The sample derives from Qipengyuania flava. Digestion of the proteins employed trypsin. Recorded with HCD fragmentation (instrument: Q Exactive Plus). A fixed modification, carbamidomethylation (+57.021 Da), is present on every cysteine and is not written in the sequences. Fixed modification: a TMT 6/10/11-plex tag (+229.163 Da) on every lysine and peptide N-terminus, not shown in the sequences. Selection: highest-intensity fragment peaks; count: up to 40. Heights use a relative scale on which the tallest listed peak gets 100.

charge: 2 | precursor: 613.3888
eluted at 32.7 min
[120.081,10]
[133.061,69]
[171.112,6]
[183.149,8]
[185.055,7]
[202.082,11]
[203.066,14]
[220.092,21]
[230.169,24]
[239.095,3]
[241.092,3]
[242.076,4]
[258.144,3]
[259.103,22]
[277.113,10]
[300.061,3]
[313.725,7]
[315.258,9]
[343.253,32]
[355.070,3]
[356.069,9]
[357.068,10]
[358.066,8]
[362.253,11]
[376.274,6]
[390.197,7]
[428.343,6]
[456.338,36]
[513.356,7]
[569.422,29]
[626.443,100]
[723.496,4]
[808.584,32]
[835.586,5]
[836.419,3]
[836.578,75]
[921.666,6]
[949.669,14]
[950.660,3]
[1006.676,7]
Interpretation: LILGPLLGSN
Certainty: confident
Formula: C54[13C]4H101N12[15N]O15
Matched intensity: 83%
Cleavages seen: 9 of 9
Measured neutral mass: 1224.763 Da
Cleavage: one end was not made by the enzyme
Stretches of unproven order: none
Fragment annotation:
[120.081,10] ?
[133.061,69] y1
[171.112,6] int(LG)
[183.149,8] ?
[185.055,7] ?
[202.082,11] y2-18
[203.066,14] y2-17
[220.092,21] y2
[230.169,24] tag ion
[239.095,3] ?
[241.092,3] ?
[242.076,4] ?
[258.144,3] int(LGS)
[259.103,22] y3-18
[277.113,10] y3
[300.061,3] ?
[313.725,7] ?
[315.258,9] a1
[343.253,32] b1
[355.070,3] ?
[356.069,9] ?
[357.068,10] ?
[358.066,8] ?
[362.253,11] ?
[376.274,6] ?
[390.197,7] y4
[428.343,6] a2
[456.338,36] b2
[513.356,7] ?
[569.422,29] b3
[626.443,100] b4
[723.496,4] b5
[808.584,32] a6
[835.586,5] ?
[836.419,3] ?
[836.578,75] b6
[921.666,6] a7
[949.669,14] b7
[950.660,3] ?
[1006.676,7] b8